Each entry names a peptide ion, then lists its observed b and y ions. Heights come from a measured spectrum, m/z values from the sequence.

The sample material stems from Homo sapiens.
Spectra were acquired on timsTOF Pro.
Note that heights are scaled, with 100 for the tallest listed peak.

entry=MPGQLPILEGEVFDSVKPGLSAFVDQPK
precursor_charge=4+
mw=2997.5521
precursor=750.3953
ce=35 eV
372.224, 59% [y3+]
487.251, 73% [y4+]
527.265, 54% [b5+]
586.320, 76% [y5+]
624.317, 29% [b6+]
733.388, 61% [y6+]
736.909, 49% [y14++]
737.401, 65% [b7+]
917.491, 100% [y17++]
979.528, 62% [b9+]
1010.523, 50% [y19++]
1098.074, 71% [b21++]
1158.615, 66% [y11+]
1314.175, 62% [b25++]

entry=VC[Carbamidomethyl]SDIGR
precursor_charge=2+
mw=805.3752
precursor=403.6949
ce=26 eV
232.140, 16% [y2+]
345.224, 14% [y3+]
460.251, 21% [y4+]
547.283, 100% [y5+]
707.314, 17% [y6+]

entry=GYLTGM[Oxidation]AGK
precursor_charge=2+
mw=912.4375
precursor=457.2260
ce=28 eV
275.171, 76% [y3+]
422.207, 54% [y4+]
479.228, 35% [y5+]
580.276, 100% [y6+]
693.360, 67% [y7+]

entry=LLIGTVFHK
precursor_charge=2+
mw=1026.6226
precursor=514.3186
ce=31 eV
284.172, 30% [y2+]
431.240, 43% [y3+]
530.309, 24% [y4+]
631.356, 20% [y5+]
688.378, 59% [y6+]
801.462, 100% [y7+]
914.546, 40% [y8+]

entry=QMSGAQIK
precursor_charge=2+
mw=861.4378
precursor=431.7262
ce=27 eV
260.197, 72% [y2+]
388.255, 9% [y3+]
459.293, 53% [y4+]
475.197, 80% [b5+]
516.314, 77% [y5+]
603.255, 100% [b6+]
603.346, 54% [y6+]
734.387, 53% [y7+]

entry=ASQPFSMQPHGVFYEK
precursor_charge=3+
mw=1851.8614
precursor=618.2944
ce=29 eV
531.256, 56% [b5+]
552.777, 81% [y9++]
586.287, 31% [y4+]
661.814, 78% [y11++]
735.348, 59% [y12++]
742.377, 31% [y6+]
783.874, 100% [y13++]
879.436, 41% [y7+]
976.489, 33% [y8+]
1104.547, 58% [y9+]
1168.520, 37% [b11+]
1235.588, 29% [y10+]

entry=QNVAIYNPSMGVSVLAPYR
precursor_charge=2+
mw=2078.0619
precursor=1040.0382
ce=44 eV
413.214, 90% [b4+]
435.235, 77% [y3+]
506.272, 100% [y4+]
526.298, 45% [b5+]
718.425, 76% [y6+]
803.405, 87% [b7+]
961.547, 82% [y9+]
1276.672, 86% [y12+]

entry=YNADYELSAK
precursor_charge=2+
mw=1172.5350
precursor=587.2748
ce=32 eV
418.266, 57% [y4+]
547.309, 100% [y5+]
710.372, 52% [y6+]
825.399, 41% [y7+]
896.436, 74% [y8+]
1010.479, 44% [y9+]

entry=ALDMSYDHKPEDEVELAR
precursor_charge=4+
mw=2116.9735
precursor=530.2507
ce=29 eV
300.155, 63% [b3+]
359.240, 42% [y3+]
488.283, 62% [y4+]
529.262, 67% [y9++]
587.351, 61% [y5+]
716.394, 60% [y6+]
719.352, 90% [y12++]
766.322, 77% [b13++]
800.884, 100% [y13++]
831.421, 69% [y7+]
844.400, 77% [y14++]
909.920, 73% [y15++]
960.463, 66% [y8+]
967.433, 61% [y16++]
972.438, 43% [b17++]
1057.516, 56% [y9+]
1185.611, 75% [y10+]

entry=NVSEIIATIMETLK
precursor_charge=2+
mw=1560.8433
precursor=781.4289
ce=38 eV
301.151, 89% [b3+]
361.245, 92% [y3+]
430.193, 73% [b4+]
543.277, 58% [b5+]
621.328, 75% [y5+]
656.361, 48% [b6+]
828.446, 100% [b8+]
835.459, 68% [y7+]
906.496, 90% [y8+]
1019.581, 52% [y9+]
1132.665, 57% [y10+]
1261.707, 80% [y11+]
1348.739, 51% [y12+]

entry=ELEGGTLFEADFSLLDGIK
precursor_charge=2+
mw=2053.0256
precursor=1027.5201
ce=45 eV
243.134, 95% [b2+]
317.218, 100% [y3+]
372.177, 44% [b3+]
432.245, 71% [y4+]
545.329, 57% [y5+]
587.267, 85% [b6+]
658.413, 96% [y6+]
700.351, 79% [b7+]
745.445, 69% [y7+]
892.514, 93% [y8+]
1007.541, 77% [y9+]
1078.578, 70% [y10+]
1162.526, 19% [b11+]
1207.620, 57% [y11+]
1354.689, 10% [y12+]
1467.773, 37% [y13+]

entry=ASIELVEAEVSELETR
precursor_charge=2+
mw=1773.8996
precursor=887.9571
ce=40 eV
276.167, 100% [y2+]
401.203, 79% [b4+]
405.209, 59% [y3+]
514.287, 66% [b5+]
518.293, 62% [y4+]
613.356, 89% [b6+]
647.336, 95% [y5+]
734.368, 68% [y6+]
742.398, 41% [b7+]
813.435, 48% [b8+]
833.436, 40% [y7+]
942.478, 41% [b9+]
962.479, 35% [y8+]
1033.516, 81% [y9+]
1162.559, 97% [y10+]
1374.711, 32% [y12+]